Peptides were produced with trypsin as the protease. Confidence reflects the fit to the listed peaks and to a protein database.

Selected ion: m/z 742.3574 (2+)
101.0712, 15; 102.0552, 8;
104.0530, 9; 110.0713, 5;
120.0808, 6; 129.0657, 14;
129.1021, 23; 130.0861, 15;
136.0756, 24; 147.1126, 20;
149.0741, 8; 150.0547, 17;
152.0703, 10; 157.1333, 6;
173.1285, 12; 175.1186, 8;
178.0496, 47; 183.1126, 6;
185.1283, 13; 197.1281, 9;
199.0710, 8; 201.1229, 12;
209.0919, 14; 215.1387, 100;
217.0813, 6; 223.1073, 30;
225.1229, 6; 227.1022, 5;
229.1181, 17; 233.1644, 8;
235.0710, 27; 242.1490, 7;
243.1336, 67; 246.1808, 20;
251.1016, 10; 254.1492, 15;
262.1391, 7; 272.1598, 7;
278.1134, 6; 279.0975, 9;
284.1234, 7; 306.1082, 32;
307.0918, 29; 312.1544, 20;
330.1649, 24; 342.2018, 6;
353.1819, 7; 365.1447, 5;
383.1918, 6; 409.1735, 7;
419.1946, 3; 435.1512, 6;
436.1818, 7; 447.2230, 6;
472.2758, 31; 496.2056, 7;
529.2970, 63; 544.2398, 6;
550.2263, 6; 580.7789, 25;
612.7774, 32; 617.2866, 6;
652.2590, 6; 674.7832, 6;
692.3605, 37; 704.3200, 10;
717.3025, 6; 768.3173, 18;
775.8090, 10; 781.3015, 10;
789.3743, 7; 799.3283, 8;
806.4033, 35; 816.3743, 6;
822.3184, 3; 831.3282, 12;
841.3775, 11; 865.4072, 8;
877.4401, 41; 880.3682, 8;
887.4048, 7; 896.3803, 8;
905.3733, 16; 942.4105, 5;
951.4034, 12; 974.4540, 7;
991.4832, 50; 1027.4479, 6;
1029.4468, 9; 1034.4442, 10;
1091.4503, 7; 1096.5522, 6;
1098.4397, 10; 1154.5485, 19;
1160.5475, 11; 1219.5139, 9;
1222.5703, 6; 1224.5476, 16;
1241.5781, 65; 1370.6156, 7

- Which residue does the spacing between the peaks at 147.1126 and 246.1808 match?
  Gap of 99.0682 observed, consistent with residue mass 99.0684 for valine (V).

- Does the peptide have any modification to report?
  The answer is no.

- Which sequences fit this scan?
  LESYNANYGPEVK, firm

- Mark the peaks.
  102.0552 [Imm-E], 129.1021 [y1-H2O], 130.0861 [y1-NH3], 136.0756 [Imm-Y], 147.1126 [y1], 199.0710 [internal-ES-H2O], 201.1229 [internal-EV-CO], 209.0919 [internal-PE-H2O], 215.1387 [a2], 217.0813 [internal-ES], 223.1073 [internal-SY-CO], 225.1229 [b2-H2O], 227.1022 [internal-PE], 229.1181 [internal-EV], 243.1336 [b2], 246.1808 [y2], 251.1016 [internal-SY], 278.1134 [internal-YN], 284.1234 [internal-GPE], 312.1544 [b3-H2O], 330.1649 [b3], 365.1447 [internal-SYN], 383.1918 [internal-GPEV], 436.1818 [internal-SYNA], 472.2758 [y4], 529.2970 [y5], 612.7774 [y11-NH3^2], 692.3605 [y6], 789.3743 [y7-NH3], 806.4033 [y7], 877.4401 [y8], 974.4540 [y9-NH3], 991.4832 [y9], 1154.5485 [y10], 1224.5476 [y11-NH3], 1241.5781 [y11], 1370.6156 [y12]